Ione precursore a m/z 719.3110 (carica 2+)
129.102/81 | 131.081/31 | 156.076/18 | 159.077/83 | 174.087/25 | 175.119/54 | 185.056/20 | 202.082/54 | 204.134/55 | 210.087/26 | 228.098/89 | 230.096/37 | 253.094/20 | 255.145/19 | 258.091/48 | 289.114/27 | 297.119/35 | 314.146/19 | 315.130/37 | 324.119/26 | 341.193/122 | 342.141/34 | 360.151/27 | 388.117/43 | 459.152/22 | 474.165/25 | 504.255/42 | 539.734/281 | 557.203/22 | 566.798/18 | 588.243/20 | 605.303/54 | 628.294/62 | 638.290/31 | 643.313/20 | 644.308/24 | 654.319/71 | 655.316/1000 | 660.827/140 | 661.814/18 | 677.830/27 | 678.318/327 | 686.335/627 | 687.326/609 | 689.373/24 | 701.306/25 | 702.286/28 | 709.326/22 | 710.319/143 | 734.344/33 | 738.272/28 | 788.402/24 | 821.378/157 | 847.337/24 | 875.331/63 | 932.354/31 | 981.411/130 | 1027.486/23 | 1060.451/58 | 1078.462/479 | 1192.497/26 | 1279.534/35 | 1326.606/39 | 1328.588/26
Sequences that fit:
1. ASSNPC(cam)SETYHGK - probable
PTMs: carbamidomethylation on C6 | Formula: C58H88N18O23S | Calculated mass: 1436.5990 Da | Precursor error: +5.8 ppm | Backbone bonds with an ion: 10 of 12 | Protein: Carboxypeptidase A1 (CPA1, P15085) | Protein positions: 266-278
Annotation:
y2	204.13
y3	341.19
y4	504.26
y5	605.30
y6	734.34
y7	821.38
y8	981.41
y9	1078.46
y9 2+	539.73
y10	1192.50
y11	1279.53
b2	159.08
b4	360.15
y1-H2O	129.10
y9-H2O	1060.45
y10-NH3 2+	588.24
b3-H2O	228.10
b4-H2O	342.14
a2	131.08
internal SSN	289.11
internal PC(cam)SE	474.17
internal PC(cam)SETY	738.27

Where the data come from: Taxon: Homo sapiens. Sample details: clinical group: histologically normal; time: fetal; material: gut; extract: basic reversed-phase peptide fractionation; method: basic reversed-phase fractionation, LTQ Orbitrap Elite; fraction: 06. Ions fragmented via HCD.